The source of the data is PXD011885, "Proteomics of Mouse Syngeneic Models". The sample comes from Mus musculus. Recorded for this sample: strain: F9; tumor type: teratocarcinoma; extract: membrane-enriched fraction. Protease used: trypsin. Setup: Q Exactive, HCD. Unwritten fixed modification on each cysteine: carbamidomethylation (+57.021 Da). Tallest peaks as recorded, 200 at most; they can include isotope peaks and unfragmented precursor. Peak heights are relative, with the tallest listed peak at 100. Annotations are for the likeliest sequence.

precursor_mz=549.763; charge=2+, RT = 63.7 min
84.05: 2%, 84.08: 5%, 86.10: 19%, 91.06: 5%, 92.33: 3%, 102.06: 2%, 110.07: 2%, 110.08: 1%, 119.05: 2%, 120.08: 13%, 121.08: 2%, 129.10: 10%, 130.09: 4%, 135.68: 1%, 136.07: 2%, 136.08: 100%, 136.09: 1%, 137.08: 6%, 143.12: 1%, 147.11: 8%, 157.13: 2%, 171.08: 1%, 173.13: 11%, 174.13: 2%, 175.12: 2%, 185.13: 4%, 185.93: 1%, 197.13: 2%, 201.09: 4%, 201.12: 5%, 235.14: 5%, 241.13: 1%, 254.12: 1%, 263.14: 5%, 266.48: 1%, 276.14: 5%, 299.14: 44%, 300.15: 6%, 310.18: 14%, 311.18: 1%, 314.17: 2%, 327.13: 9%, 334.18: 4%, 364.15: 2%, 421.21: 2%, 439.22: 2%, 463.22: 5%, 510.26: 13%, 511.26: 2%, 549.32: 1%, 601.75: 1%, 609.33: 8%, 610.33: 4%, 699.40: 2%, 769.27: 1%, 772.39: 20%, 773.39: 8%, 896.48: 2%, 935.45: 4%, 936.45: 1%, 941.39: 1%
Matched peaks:
147.11	y1 +K
310.18	y2 +Y
439.22	y3 +E
510.26	y4 +A
609.33	y5 +V
772.39	y6 +Y
935.45	y7 +Y
327.13	b2 +YY
129.10	y1-H2O
130.09	y1-NH3
421.21	y3-H2O
299.14	a2
201.09	internal-AE
235.14	internal-YV-CO
263.14	internal-YV
334.18	internal-YVA
364.15	internal-AEY
463.22	internal-YVAE
84.05	Imm-E-H2O
84.08	Imm-K-NH3
102.06	Imm-E
136.08	Imm-Y
137.08	Imm-Y M+1
311.18	y2 M+1
511.26	y4 M+1
610.33	y5 M+1
773.39	y6 M+1
936.45	y7 M+1
Best candidate: YYYVAEYK, probability 99%
Modified residues: none
Calculated mass: 1097.5070 Da
Bond coverage: 7 of 7
Observed mass: 1097.511 Da